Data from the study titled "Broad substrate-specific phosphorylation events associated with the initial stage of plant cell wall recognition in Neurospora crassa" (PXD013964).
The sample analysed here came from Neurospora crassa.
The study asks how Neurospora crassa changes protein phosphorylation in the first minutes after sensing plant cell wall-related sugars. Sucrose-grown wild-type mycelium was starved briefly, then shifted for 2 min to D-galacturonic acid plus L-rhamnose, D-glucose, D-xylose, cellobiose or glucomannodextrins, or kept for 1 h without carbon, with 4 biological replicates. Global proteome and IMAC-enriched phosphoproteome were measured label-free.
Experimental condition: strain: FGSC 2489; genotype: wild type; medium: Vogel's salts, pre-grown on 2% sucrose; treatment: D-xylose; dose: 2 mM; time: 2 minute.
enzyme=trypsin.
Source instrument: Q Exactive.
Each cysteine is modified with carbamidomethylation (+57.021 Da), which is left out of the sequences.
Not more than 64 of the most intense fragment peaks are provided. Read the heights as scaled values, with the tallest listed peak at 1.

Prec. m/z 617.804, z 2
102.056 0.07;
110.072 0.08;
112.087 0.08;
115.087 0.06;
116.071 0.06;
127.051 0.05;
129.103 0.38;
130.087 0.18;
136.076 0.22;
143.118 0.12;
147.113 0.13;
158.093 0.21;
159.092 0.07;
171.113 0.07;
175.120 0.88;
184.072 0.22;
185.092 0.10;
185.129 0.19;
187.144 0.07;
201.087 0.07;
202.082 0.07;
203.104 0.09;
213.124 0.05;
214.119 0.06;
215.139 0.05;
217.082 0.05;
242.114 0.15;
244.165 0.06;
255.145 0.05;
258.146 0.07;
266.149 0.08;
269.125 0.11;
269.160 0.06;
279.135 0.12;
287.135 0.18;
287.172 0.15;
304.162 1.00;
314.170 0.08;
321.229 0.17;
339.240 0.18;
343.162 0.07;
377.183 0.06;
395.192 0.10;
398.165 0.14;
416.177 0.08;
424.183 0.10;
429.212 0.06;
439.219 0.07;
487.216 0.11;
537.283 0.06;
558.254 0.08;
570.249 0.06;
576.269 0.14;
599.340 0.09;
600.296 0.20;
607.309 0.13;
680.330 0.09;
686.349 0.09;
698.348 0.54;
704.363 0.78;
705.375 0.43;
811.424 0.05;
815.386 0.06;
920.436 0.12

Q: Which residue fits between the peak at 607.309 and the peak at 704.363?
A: Gap: 97.054 | Match: proline (P) | Residue mass: 97.053

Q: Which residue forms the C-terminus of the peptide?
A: The residue is lysine (K).

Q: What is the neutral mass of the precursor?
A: 1233.593 Da, found by subtracting 1.00728 from the m/z and multiplying the difference by 2.

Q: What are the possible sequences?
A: GSGLSEPPAYEK
Confidence: 99%
Next best: none

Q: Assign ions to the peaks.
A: immonium E at 102.056, b2-H2O at 127.051, y1-H2O at 129.103, y1-NH3 at 130.087, immonium Y at 136.076, y1 at 147.113, b3-H2O at 184.072, b3 at 202.082, y2-H2O at 258.146, internal PPA at 266.149, internal EPPA at 395.192, internal PPAY at 429.212, y3 at 439.219, internal PPAYE at 558.254, y5 at 607.309, y6-H2O at 686.349, y6 at 704.363, y7-H2O at 815.386, y8 at 920.436

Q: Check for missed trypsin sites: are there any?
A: Count: 0.

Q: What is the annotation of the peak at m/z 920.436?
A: The m/z 920.436 peak is y8, meaning the last 8 residues (SEPPAYEK), charge 1+.

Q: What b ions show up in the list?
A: b3.

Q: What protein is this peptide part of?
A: Small ribosomal subunit protein uS4m (NAM9, Q7SA90), residues 99 to 110.